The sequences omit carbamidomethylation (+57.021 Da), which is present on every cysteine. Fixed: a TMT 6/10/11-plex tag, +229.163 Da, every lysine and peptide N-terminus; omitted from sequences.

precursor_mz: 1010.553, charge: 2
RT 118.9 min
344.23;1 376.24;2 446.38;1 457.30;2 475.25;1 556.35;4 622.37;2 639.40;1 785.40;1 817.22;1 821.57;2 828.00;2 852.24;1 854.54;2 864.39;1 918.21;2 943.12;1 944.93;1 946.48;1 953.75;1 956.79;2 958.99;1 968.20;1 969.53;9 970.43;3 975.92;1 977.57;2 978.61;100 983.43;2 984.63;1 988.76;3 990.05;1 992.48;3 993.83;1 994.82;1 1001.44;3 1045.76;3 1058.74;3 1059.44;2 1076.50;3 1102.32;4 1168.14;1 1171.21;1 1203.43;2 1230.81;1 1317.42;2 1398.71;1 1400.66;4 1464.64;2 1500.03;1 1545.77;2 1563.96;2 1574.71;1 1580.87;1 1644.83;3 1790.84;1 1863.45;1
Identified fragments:
mz,ion
376.24,y1
622.37,y3
1045.76,y6
1464.64,y10
556.35,b3
1644.83,b12
1001.44,precursor-H2O^2
First choice: NLVM(+15.99)NTGPYYFVK (strong)
Modified residues: oxidation on M4 | Formula: C89[13C]8H148N18[15N]2O24S | Cleavages seen: 4 of 12

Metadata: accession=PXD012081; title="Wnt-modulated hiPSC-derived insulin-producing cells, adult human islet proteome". The sample derives from Homo sapiens. Conditions of this sample: run type: fraction series; material: hiPSC-derived pancreatic endocrine cells and adult pancreatic islets (mixed in TMT pool); extract: basic pH reversed-phase peptide fraction. Enzyme used for proteolysis: trypsin. Fragment spectra were generated by CID and measured on Orbitrap Fusion. Fragments were measured at unit resolution, so match them within 0.5 m/z.